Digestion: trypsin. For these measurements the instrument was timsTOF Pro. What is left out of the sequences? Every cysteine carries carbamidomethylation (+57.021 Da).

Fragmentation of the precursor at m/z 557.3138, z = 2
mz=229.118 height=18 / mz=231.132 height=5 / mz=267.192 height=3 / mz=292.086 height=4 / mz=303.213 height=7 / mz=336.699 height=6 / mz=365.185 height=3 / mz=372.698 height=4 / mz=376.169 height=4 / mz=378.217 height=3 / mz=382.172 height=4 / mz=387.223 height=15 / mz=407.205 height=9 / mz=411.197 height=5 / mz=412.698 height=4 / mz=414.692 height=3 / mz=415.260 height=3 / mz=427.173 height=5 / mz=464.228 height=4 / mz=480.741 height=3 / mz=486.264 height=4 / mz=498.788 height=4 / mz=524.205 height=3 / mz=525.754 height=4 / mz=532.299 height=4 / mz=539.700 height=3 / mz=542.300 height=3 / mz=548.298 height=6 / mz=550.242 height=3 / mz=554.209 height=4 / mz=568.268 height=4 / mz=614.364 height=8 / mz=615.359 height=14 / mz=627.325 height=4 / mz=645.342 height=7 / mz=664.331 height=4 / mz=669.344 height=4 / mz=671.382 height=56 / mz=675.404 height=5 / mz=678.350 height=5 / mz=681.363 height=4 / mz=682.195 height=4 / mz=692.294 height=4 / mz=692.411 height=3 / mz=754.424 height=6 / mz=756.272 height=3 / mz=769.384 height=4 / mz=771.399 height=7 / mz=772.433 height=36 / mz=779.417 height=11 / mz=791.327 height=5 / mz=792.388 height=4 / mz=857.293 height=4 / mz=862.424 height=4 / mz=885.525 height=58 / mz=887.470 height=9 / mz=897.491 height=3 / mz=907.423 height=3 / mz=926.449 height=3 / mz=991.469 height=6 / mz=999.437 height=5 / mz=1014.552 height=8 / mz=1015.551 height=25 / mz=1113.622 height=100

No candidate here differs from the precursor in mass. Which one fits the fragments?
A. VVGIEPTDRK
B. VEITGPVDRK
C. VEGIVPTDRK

VEITGPVDRK, candidate B. The counts of b and y ions that match are 2 for A, 7 for B and 4 for C.

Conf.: almost certain, 99%
What each peak is: b2 (229.118), y2 (303.213), y5 (614.364), y6 (671.382), y7-H2O (754.424), y7 (772.433), y8 (885.525), y9 (1014.552), p (1113.622)